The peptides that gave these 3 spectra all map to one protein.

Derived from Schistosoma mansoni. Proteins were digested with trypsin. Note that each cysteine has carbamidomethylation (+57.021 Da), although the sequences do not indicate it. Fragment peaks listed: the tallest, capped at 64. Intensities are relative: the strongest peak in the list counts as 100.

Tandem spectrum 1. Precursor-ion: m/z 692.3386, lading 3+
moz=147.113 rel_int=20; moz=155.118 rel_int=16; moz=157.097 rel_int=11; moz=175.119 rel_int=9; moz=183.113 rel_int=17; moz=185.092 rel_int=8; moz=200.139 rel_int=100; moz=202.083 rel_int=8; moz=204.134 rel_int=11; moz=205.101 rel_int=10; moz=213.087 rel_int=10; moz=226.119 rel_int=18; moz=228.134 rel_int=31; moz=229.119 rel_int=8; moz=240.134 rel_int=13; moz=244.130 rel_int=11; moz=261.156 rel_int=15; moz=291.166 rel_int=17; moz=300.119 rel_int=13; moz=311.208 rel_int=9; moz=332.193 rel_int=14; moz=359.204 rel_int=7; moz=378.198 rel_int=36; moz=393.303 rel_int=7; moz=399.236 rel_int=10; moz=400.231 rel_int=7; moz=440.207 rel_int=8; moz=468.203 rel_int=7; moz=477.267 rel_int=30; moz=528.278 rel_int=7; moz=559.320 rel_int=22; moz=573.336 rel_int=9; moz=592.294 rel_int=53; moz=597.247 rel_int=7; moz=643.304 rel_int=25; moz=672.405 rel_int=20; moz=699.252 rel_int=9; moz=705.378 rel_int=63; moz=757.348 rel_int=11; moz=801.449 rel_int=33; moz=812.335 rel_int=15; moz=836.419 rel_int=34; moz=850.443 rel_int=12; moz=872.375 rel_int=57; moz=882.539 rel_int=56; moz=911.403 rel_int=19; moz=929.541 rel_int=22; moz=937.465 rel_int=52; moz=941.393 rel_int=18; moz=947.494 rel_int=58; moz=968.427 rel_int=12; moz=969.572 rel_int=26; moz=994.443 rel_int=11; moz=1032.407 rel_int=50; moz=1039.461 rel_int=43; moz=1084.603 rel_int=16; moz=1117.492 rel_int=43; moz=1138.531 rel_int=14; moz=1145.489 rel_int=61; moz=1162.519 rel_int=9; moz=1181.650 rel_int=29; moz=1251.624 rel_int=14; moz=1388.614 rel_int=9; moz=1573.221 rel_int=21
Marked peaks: 147.113 is y1; 200.139 is a2; 204.134 is y2; 228.134 is b2; 291.166 is y3; 378.198 is y4; 468.203 is int ICGH; 477.267 is y5; 592.294 is y6; 705.378 is y7; 836.419 is y8; 911.403 is b8; 937.465 is y9; 968.427 is b9; 1039.461 is b10; 1138.531 is b11; 1251.624 is y13
Sequences that fit:
1. NIICGHESGAVTMIDVSSGK (prob. 90%)
Another precursor seems to contribute: SNPDSPIISISPR, 2+, precursor 691.87. Ions: 175.119 is y1; 202.083 is b2; 359.204 is y3; 559.320 is y5; 672.405 is y6; 882.539 is y8; 969.572 is y9; 1084.603 is y10; 1181.650 is y11

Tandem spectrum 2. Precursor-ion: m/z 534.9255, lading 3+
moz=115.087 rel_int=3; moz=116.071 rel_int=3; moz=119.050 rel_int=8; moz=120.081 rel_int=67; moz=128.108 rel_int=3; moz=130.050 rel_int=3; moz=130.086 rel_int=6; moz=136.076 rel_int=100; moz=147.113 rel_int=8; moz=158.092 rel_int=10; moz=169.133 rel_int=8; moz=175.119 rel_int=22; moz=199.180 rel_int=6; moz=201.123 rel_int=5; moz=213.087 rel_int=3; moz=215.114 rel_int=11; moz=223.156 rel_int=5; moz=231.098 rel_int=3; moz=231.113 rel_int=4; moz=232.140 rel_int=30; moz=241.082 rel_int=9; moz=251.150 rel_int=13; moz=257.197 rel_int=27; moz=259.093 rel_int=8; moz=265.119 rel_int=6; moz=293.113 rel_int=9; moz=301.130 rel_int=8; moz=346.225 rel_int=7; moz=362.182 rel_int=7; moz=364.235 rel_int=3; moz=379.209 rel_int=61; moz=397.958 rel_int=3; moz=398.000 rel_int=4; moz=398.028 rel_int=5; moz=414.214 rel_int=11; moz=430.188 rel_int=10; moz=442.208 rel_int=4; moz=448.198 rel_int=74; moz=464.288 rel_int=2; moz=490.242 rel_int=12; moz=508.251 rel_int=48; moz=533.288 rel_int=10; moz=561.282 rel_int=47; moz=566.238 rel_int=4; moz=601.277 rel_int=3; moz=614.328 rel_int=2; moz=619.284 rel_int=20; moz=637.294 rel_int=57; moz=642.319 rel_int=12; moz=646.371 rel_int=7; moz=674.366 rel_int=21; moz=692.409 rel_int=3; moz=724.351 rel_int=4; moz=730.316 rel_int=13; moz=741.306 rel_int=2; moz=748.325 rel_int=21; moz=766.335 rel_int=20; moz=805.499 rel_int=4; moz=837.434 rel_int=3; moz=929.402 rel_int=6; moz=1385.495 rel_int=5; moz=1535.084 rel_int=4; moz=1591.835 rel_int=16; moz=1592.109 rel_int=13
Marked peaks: 120.081 is imm(F); 136.076 is imm(Y); 158.092 is y1-NH3; 175.119 is y1; 215.114 is y2-NH3; 223.156 is int HL-CO; 231.098 is int EE-CO; 232.140 is y2; 241.082 is int EE-H2O; 251.150 is int HL; 259.093 is int EE; 265.119 is int YE-CO; 293.113 is int YE; 301.130 is int YH; 362.182 is y3-NH3; 364.235 is int HLI; 379.209 is y3; 414.214 is int YHL; 430.188 is b3-H2O; 448.198 is b3; 490.242 is y4-H2O; 508.251 is y4; 533.288 is a4; 561.282 is b4; 619.284 is y5-H2O; 637.294 is y5; 646.371 is a5; 674.366 is b5; 748.325 is y6-H2O; 766.335 is y6; 837.434 is b6; 929.402 is y7
Sequences that fit:
1. FYHLIYEEEFGR (prob. 99%)

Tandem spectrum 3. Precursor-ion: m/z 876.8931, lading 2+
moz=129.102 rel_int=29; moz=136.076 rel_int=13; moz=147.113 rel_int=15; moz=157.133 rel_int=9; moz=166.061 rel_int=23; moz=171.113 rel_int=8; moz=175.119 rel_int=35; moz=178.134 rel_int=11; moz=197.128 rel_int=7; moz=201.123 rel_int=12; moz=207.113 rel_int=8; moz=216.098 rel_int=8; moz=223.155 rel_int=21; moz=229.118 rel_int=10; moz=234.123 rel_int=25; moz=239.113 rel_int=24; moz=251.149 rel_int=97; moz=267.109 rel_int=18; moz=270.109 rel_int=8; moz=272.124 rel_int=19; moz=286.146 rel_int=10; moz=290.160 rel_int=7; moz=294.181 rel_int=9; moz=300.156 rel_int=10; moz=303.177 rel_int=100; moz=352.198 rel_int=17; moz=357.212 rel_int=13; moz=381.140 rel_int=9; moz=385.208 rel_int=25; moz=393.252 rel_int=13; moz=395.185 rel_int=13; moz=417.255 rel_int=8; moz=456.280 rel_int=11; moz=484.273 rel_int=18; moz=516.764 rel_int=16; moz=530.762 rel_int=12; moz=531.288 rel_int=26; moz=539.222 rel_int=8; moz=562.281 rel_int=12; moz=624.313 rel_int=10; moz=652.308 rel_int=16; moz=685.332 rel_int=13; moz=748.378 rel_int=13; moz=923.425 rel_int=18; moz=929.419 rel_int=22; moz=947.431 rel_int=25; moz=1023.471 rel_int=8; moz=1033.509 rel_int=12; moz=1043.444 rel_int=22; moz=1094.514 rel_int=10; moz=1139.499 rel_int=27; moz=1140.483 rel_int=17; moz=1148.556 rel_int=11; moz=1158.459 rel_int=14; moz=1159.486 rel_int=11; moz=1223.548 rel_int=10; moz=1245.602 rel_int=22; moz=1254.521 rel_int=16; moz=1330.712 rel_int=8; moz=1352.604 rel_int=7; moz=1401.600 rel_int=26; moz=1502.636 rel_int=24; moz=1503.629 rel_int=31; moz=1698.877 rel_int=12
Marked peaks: 136.076 is imm(Y); 175.119 is y1; 223.155 is a2; 251.149 is b2; 286.146 is y2-NH3; 303.177 is y2; 352.198 is b3; 531.288 is y4; 923.425 is y7; 1139.499 is y9; 1254.521 is y10; 1401.600 is y11; 1502.636 is y12; 1503.629 is y12 M+1
Sequences that fit:
1. LHTFDSEYNDLDQR (prob. 99%)

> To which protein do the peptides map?
Eukaryotic translation initiation factor 3 subunit I (A0A3Q0KBV4).

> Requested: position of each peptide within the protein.
NIICGHESGAVTMIDVSSGK (161-180), FYHLIYEEEFGR (270-281), LHTFDSEYNDLDQR (312-325).

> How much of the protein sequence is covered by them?
They cover 46 of 327 residues (14%).